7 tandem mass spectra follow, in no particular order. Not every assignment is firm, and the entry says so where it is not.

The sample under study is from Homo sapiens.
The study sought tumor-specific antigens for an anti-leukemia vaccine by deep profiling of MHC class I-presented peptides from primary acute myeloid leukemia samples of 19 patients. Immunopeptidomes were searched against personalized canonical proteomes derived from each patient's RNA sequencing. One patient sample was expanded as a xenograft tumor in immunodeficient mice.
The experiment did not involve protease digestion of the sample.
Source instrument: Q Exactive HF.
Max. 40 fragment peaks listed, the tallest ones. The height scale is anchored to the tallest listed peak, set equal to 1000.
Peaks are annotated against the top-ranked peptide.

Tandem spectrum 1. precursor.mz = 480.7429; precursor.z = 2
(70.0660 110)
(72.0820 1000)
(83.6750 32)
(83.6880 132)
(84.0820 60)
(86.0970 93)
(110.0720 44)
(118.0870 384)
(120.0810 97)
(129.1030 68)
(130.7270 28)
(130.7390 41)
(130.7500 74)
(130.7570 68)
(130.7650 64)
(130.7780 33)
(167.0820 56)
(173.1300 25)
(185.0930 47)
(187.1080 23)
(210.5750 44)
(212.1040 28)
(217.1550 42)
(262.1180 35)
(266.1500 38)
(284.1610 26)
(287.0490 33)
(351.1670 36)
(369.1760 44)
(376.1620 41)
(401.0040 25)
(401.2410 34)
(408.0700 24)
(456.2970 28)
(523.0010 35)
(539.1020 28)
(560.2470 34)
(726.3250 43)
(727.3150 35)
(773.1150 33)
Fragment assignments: 72.0820 = immonium V; 118.0870 = y1; 70.0660 = immonium P; 120.0810 = immonium F; 167.0820 = internal PS-H2O; 185.0930 = internal PS; 369.1760 = internal PSPS; 726.3250 = b7-H2O; 217.1550 = y2; 376.1620 = b3; 266.1500 = internal PSV-H2O; 262.1180 = b2; 401.2410 = y4; 560.2470 = b5; 212.1040 = internal NP; 284.1610 = internal PSV; 187.1080 = internal SV
Rank 1: FNNPSPSVV - 0.85
Elemental formula: C43H65N11O14 | Precursor error: +0.0 ppm | Matched intensity: 66% | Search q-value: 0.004 | Source protein: RNA-binding protein 12 (RBM12, Q9NTZ6) | Position in protein: 126-134 | Residues the ladder does not order: F1-N2, P4-S5, P6-S7

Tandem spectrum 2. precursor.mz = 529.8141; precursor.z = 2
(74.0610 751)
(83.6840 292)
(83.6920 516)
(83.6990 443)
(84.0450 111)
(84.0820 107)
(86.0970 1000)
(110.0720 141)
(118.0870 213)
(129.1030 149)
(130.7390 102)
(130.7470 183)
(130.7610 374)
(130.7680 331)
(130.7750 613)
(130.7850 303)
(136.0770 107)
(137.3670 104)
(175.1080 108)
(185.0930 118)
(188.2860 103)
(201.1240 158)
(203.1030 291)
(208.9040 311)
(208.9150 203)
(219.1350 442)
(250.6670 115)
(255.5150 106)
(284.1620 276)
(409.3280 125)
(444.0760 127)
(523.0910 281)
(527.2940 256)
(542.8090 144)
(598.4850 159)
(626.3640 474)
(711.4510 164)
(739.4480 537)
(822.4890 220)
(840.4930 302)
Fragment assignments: 86.0970 = immonium L/I; 74.0610 = immonium T; 739.4480 = b6; 626.3640 = b5; 219.1350 = y2; 840.4930 = b7; 527.2940 = b4; 822.4890 = b7-H2O; 118.0870 = y1; 711.4510 = a6; 201.1240 = y2-H2O; 84.0450 = immonium E-H2O
Rank 1: RQIEVLTTV - 0.95
Elemental formula: C46H83N13O15 | Precursor error: +0.5 ppm | Matched intensity: 43% | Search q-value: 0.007 | Source protein: Protein ITPRID2 (ITPRID2, P28290) | Position in protein: 241-249 | Residues the ladder does not order: R1-E4

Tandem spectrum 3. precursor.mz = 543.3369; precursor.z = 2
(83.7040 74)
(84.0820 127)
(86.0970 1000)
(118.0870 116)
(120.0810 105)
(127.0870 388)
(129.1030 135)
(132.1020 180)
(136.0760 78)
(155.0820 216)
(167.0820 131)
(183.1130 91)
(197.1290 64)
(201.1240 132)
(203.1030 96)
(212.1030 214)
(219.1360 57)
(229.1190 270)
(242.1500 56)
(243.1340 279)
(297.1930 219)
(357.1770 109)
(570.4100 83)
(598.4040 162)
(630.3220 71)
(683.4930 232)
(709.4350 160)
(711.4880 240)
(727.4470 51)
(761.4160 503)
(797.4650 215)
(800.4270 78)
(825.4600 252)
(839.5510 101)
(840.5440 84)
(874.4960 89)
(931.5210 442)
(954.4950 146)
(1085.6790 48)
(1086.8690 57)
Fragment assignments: 86.0970 = immonium L/I; 229.1190 = y2-H2O; 711.4880 = b6; 683.4930 = a6; 598.4040 = b5; 84.0820 = immonium K-NH3; 118.0870 = y1; 357.1770 = y3-H2O; 839.5510 = b7; 570.4100 = a5
Rank 1: RLKSIIQEV - 0.90
Elemental formula: C48H88N14O14 | Precursor error: -1.1 ppm | Matched intensity: 34% | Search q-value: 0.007 | Source protein: Protein disulfide-isomerase TMX3 (TMX3, Q96JJ7) | Position in protein: 265-273 | Residues the ladder does not order: R1-I5

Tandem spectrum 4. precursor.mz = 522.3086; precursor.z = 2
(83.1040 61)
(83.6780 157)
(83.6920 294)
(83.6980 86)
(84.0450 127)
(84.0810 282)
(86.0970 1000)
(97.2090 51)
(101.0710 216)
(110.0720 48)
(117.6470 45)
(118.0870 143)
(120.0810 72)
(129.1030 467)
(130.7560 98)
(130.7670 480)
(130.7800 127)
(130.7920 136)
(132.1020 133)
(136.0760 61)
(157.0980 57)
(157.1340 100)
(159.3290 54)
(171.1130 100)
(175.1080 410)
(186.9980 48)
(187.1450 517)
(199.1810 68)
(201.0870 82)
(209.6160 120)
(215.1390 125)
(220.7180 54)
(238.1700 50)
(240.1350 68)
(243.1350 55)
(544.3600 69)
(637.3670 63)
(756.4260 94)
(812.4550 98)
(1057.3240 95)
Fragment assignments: no assignments
Rank 1: no reliable match

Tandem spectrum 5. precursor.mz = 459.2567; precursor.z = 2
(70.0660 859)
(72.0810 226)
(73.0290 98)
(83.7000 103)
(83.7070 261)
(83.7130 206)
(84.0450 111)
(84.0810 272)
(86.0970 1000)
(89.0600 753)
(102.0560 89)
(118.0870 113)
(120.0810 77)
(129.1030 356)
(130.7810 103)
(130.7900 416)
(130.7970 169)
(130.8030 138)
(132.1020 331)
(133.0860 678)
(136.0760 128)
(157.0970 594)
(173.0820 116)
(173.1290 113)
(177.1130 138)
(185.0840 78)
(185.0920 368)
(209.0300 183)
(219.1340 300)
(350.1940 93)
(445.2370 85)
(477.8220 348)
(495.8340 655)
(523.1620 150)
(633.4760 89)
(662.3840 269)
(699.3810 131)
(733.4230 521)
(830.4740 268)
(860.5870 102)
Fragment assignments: 86.0970 = immonium L/I; 70.0660 = immonium P; 157.0970 = a2; 733.4230 = y7; 185.0920 = b2; 132.1020 = y1; 219.1340 = y2; 662.3840 = y6; 830.4740 = y8; 699.3810 = b7; 350.1940 = b7^2+
Rank 1: SPASRSISL - 0.90
Elemental formula: C38H68N12O14 | Precursor error: +1.1 ppm | Matched intensity: 43% | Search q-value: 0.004 | Source protein: CD70 antigen (CD70, P32970) | Position in protein: 134-142 | Residues the ladder does not order: S4-I7

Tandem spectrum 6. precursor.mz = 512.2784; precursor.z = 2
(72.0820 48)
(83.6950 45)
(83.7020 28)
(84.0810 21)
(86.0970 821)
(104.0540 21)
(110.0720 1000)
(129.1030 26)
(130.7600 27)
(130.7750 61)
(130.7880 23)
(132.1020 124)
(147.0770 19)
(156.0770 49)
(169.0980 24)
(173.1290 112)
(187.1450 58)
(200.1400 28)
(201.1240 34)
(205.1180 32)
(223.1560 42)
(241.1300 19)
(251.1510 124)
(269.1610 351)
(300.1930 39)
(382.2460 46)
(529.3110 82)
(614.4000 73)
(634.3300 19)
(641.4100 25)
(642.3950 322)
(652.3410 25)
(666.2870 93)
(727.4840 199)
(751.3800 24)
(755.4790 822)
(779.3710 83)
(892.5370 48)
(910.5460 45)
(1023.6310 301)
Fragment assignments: 110.0720 = immonium H; 86.0970 = immonium L/I; 132.1020 = y1; 666.2870 = b6; 779.3710 = b7; 200.1400 = a2
Rank 1: NLHEGDIIL - 0.20 or KAFSGSSNLL - 0.10

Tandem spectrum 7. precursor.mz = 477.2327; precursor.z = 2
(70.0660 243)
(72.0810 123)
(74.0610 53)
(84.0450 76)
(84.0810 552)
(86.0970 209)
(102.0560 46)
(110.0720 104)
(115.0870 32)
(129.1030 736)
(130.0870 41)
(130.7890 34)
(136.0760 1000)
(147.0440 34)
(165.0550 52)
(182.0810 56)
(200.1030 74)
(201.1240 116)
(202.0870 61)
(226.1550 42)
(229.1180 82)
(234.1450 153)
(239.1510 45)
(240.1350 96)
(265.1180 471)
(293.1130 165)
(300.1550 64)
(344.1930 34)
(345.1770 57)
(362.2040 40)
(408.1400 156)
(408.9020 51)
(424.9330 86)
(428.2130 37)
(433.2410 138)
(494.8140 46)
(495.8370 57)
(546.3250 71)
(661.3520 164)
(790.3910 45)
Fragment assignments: 136.0760 = immonium Y; 84.0810 = immonium K-NH3; 265.1180 = a2; 86.0970 = immonium L/I; 293.1130 = b2; 661.3520 = y6; 408.1400 = b3; 234.1450 = y2; 433.2410 = y4; 201.1240 = internal DI-CO; 229.1180 = internal DI; 84.0450 = immonium E-H2O; 200.1030 = internal AQ; 546.3250 = y5; 300.1550 = internal DIA; 345.1770 = y3-NH3; 102.0560 = immonium E; 790.3910 = y7; 362.2040 = y3; 428.2130 = internal DIAQ; 344.1930 = y3-H2O
Rank 1: YEDIAQKS - 0.98
Elemental formula: C41H64N10O16 | Precursor error: +0.7 ppm | Matched intensity: 65% | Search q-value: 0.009 | Source protein: Keratin, type II cytoskeletal 1 (KRT1, P04264) | Position in protein: 358-365 | Residues the ladder does not order: K7-S8